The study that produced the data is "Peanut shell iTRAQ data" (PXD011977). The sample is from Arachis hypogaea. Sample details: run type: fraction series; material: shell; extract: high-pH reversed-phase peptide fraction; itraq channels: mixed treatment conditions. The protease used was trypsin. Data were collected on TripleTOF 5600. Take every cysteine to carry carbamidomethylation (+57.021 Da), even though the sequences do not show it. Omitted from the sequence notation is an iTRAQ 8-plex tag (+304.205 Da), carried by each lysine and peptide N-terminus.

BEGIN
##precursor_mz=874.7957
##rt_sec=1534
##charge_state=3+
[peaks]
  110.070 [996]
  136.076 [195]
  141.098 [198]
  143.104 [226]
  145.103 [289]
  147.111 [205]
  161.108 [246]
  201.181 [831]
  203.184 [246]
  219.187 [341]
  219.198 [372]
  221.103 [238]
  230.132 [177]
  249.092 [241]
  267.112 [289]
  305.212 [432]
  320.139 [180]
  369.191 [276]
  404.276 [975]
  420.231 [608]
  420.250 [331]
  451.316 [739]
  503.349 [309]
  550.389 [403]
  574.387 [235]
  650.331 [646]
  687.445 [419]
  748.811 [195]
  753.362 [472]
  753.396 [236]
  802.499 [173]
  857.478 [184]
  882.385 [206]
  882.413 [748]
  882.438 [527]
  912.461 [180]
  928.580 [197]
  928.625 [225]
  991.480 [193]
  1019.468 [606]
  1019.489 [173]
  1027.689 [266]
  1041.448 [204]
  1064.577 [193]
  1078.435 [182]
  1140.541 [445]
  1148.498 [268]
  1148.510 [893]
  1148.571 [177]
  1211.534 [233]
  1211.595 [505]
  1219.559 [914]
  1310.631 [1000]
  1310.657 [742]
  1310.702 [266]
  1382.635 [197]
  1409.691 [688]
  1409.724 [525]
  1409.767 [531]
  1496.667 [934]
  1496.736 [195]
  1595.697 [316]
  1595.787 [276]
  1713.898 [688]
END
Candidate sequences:
1. DFGEEHEAYNVVLQHVK, firm
Modified residues: only the fixed ones
Molecular formula: C104[13C]14H180N30[15N]2O35
Monoisotopic mass: 2621.3699 Da
Error: -1.8 ppm
Order taken from the database: F2-E4, L13-Q14
Peak identities: 110.070 -> immonium H, 136.076 -> immonium Y, 305.212 -> tag ion, 420.231 -> b1, 451.316 -> y1, 550.389 -> y2, 687.445 -> y3, 753.362 -> b4, 882.413 -> b5, 928.580 -> y5, 1019.468 -> b6, 1148.510 -> b7, 1219.559 -> b8, 1382.635 -> b9, 1496.667 -> b10, 1595.697 -> b11